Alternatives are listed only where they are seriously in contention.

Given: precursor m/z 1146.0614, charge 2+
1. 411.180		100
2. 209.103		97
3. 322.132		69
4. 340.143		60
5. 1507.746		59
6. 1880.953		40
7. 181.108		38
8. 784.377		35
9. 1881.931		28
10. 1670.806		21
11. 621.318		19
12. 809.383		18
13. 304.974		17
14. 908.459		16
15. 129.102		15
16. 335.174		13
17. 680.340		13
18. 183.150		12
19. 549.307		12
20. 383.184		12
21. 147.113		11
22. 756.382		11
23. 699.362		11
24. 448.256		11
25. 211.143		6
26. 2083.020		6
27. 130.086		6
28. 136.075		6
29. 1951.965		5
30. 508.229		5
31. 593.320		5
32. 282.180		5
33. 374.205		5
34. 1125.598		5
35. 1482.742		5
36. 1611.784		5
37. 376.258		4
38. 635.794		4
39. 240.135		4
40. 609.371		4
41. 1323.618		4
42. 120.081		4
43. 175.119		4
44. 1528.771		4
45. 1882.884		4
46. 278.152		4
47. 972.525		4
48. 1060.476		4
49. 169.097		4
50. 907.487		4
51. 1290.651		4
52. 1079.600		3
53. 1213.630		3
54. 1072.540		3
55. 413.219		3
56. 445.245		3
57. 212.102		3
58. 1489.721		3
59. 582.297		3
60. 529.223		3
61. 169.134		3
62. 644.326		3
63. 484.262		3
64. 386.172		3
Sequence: HAMAPIYPSSNTLVEMTLGMK 99%
Mods: none
Calculated monoisotopic mass: 2290.1160 Da
Precursor mass error: -3.4 ppm
Explained intensity: 85%
Cleavages seen: 15 of 20
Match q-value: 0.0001
Measured neutral mass: 2290.108 Da
Fragment matches: 129.102 y1-H2O | 130.086 y1-NH3 | 136.075 Imm-Y | 147.113 y1 | 169.097 internal-AP | 181.108 a2 | 183.150 internal-PI-CO | 209.103 b2 | 211.143 internal-PI | 278.152 y2 | 282.180 internal-API | 322.132 b3-H2O | 335.174 y3 | 340.143 b3 | 374.205 internal-PIY | 383.184 a4 | 411.180 b4 | 413.219 internal-MAPI | 445.245 internal-APIY | 448.256 y4 | 508.229 b5 | 549.307 y5 | 593.320 a6 | 621.318 b6 | 635.794 b12++ | 680.340 y6 | 756.382 a7 | 784.377 b7 | 809.383 y7 | 908.459 y8 | 1482.742 b14 | 1489.721 y14-H2O | 1507.746 y14 | 1611.784 b15 | 1670.806 y15 | 1880.953 y17 | 1951.965 y18 | 2083.020 y19

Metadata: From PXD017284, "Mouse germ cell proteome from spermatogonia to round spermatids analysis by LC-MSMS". Origin (species): Mus musculus. Lysis in urea/thiourea/SDS buffer, DTT reduction, IAM alkylation, trypsin digestion; high-pH reversed-phase fractionation into five fractions; Ultimate 3000 nanoLC with Q Exactive HF data-dependent MS/MS. Experimental condition: material: male germ cells; fraction: fraction 5. Digestion enzyme: trypsin. Note that the data were acquired on Q Exactive HF with HCD fragmentation.